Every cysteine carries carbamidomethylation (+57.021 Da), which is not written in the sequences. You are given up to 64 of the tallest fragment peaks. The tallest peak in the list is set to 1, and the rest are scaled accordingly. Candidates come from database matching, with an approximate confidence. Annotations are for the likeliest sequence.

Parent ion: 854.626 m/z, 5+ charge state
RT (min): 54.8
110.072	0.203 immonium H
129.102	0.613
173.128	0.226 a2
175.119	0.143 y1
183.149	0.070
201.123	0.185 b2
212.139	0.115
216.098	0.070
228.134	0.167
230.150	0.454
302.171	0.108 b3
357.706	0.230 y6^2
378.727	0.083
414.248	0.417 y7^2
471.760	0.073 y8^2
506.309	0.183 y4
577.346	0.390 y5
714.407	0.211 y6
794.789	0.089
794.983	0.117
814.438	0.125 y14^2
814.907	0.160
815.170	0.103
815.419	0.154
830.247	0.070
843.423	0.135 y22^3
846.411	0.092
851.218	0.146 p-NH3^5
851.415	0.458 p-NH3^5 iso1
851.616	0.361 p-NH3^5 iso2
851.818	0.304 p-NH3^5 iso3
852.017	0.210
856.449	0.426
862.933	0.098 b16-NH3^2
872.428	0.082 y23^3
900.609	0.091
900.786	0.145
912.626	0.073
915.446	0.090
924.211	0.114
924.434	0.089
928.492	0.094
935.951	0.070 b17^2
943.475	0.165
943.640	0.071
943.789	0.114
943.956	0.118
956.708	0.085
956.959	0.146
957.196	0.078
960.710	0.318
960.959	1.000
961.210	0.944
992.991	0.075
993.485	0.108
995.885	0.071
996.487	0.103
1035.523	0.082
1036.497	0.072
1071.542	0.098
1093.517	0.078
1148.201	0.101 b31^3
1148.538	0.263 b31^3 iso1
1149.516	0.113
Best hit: SLTKPLAENEEGEKQSEAENTEQVNKNSIEDIHAFAIR
Chance of being right: 90%
Alternative assignments: nothing close
PTMs: none
Formula: C180H290N52O68
Share of listed intensity explained: 37%
Protein: Protein FAM114A2 (FAM114A2, Q9NRY5)
Species: Homo sapiens
Observed mass: 4268.094 Da
Order taken from the database: S1-L2, K4-Q15, A18-V24, N25-E30, F35-I37

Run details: The sample originates from Homo sapiens. Conditions of this sample: extract: whole proteome; method: triplex SILAC (light/medium/heavy), basic reversed-phase fractionation, Q Exactive; silac mix: light DMSO, medium lenalidomide 1 uM, heavy lenalidomide 10 uM; fraction: 01. Proteolysis was carried out with trypsin. Fragmentation type: HCD.